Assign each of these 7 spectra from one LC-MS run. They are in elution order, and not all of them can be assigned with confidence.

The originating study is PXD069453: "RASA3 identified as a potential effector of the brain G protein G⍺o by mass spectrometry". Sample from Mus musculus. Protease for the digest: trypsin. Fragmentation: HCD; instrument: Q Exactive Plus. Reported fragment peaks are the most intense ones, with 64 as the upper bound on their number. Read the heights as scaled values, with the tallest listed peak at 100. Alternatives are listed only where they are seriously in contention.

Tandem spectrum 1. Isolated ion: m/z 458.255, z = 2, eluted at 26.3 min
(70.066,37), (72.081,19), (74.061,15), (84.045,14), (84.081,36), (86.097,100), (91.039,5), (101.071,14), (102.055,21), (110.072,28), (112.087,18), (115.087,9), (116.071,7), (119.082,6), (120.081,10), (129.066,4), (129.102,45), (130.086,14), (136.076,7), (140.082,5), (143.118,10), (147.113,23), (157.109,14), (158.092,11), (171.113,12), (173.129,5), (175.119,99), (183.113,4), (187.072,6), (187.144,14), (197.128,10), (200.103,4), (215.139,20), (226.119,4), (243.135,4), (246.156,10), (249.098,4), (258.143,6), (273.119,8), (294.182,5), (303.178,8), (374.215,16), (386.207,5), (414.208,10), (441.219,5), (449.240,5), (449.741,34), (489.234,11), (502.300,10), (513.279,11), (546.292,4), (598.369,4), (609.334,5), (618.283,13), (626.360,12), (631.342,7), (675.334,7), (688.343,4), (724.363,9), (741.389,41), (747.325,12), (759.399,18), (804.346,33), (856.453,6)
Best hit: RQLVEDR
Reliability: medium
Next best: none
Peaks accounted for: imm V at 72.081, imm E-H2O at 84.045, imm L/I at 86.097, imm Q at 101.071, imm E at 102.055, imm R-NH3 at 112.087, y1-H2O+ at 157.109, y1-NH3+ at 158.092, y1+ at 175.119, y2-NH3+ at 273.119, prec-NH3++ at 449.741, a5+ at 598.369, b5-NH3+ at 609.334, b5+ at 626.360, y5+ at 631.342, b6-NH3+ at 724.363, b6+ at 741.389, y6+ at 759.399

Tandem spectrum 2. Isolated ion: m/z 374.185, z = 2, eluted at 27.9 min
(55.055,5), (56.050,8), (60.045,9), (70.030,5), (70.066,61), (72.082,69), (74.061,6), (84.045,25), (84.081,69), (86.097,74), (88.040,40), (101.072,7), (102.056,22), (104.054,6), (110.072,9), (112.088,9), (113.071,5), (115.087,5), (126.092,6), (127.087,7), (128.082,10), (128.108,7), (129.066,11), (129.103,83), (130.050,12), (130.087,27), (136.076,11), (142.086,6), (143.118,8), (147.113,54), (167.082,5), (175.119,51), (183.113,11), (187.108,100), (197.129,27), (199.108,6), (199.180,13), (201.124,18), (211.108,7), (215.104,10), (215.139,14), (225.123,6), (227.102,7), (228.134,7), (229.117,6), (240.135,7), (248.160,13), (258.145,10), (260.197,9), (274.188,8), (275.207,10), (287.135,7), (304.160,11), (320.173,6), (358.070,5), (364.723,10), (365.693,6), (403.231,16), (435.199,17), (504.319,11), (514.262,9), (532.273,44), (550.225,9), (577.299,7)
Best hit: SAGEVER
Reliability: low
Next best: none
Peaks accounted for: a1+ at 60.045, imm V at 72.082, imm E-H2O at 84.045, imm E at 102.056, imm R-NH3 at 112.088, y1+ at 175.119, y2-NH3+ at 287.135, y2+ at 304.160, y3+ at 403.231, y4-H2O+ at 514.262, y4+ at 532.273

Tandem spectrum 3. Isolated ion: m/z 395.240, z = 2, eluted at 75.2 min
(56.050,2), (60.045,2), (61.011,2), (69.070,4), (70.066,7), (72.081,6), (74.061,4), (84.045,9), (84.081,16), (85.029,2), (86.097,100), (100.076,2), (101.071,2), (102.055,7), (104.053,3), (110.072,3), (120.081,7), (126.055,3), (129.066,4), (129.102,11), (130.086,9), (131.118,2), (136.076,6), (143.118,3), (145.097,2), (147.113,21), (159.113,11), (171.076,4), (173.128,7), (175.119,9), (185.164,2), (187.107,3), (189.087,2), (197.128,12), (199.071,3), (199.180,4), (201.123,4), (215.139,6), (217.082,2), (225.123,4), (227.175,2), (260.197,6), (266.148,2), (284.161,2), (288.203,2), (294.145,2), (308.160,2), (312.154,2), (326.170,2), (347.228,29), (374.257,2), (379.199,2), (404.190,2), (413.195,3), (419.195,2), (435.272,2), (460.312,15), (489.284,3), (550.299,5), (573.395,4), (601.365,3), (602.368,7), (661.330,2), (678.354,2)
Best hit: ESIISLK
Reliability: fairly high
Next best: none
Molecular formula: C35H64N8O12
Peaks accounted for: imm S at 60.045, imm E-H2O at 84.045, imm K-NH3 at 84.081, imm L/I at 86.097, a1+ at 102.055, y1-H2O+ at 129.102, y1-NH3+ at 130.086, y1+ at 147.113, int. SI-CO at 173.128, a2+ at 189.087, b2-H2O+ at 199.071, int. II-CO at 199.180, int. SI at 201.123, b2+ at 217.082, int. II at 227.175, y2+ at 260.197, b3-H2O+ at 312.154, y3+ at 347.228, y4+ at 460.312, y5+ at 573.395

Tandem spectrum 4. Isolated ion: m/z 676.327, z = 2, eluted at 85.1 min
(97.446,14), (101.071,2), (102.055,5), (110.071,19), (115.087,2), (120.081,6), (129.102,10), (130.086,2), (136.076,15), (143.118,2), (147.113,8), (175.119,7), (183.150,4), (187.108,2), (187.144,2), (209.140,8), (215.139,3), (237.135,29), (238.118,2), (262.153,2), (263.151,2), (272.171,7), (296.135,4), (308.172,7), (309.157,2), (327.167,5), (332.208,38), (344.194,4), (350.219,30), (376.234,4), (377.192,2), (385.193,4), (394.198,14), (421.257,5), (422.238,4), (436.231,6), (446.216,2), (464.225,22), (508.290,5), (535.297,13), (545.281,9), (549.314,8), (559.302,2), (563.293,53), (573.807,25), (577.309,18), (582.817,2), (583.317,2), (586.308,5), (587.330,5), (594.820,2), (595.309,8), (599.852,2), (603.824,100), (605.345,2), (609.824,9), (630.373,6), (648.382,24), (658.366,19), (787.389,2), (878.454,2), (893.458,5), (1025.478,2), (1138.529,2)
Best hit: unknown

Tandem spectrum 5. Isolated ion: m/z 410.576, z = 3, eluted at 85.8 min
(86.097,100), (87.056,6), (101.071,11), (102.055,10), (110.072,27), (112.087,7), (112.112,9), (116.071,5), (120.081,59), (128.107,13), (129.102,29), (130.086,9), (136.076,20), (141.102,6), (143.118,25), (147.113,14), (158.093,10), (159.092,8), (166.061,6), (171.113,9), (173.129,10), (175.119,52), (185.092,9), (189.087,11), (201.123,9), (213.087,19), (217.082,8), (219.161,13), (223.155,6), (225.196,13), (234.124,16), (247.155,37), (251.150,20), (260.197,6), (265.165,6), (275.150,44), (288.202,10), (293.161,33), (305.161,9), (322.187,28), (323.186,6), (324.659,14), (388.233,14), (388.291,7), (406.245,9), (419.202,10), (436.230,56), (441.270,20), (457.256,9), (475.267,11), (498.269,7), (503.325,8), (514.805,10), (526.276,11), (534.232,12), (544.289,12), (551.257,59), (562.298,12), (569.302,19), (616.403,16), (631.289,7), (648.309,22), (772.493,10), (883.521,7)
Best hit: LSEQGVLDKLK
Reliability: fairly high
Next best: none
Molecular formula: C54H96N14O18
Peaks accounted for: imm L/I at 86.097, imm Q at 101.071, imm E at 102.055, y1-H2O+ at 129.102, y1-NH3+ at 130.086, y1+ at 147.113, a2+ at 173.129, b2+ at 201.123, y2+ at 260.197, y3+ at 388.291, y5+ at 616.403, y7+ at 772.493, y8-NH3+ at 883.521

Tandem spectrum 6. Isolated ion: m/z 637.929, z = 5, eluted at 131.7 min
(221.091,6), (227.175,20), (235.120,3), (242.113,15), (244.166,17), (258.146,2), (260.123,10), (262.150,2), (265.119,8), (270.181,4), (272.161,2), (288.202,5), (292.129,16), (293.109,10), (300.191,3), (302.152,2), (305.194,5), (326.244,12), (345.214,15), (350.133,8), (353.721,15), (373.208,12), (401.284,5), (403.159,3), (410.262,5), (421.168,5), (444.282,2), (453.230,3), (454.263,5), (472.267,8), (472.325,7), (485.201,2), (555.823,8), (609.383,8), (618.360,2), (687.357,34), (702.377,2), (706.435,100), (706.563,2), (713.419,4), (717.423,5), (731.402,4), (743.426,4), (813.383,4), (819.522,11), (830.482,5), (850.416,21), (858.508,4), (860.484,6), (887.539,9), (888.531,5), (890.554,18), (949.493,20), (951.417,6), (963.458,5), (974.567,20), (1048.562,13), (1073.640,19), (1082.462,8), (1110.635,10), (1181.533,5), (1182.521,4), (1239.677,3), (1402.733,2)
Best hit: no reliable match

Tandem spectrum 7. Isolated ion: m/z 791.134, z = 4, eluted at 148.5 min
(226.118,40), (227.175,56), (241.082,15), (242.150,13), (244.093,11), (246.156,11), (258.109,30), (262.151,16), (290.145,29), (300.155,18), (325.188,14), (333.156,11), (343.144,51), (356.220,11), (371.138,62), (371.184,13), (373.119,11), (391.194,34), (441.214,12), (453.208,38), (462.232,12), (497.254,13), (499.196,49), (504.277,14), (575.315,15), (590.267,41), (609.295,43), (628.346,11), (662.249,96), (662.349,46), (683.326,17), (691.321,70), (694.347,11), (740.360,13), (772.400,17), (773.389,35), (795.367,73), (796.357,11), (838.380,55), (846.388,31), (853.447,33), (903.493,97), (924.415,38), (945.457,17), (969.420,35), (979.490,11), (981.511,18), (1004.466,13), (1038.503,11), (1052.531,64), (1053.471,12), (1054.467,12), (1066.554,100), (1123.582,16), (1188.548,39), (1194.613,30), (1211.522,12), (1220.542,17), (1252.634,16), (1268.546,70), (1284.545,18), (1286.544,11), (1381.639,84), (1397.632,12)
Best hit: unidentified
A peptide near this m/z would explain some peaks: TVEEAAQLALDYMK, 2+, precursor 791.39. Ions: y3+ at 441.214, y6+ at 740.360, y7+ at 853.447, y8+ at 981.511, y10+ at 1123.582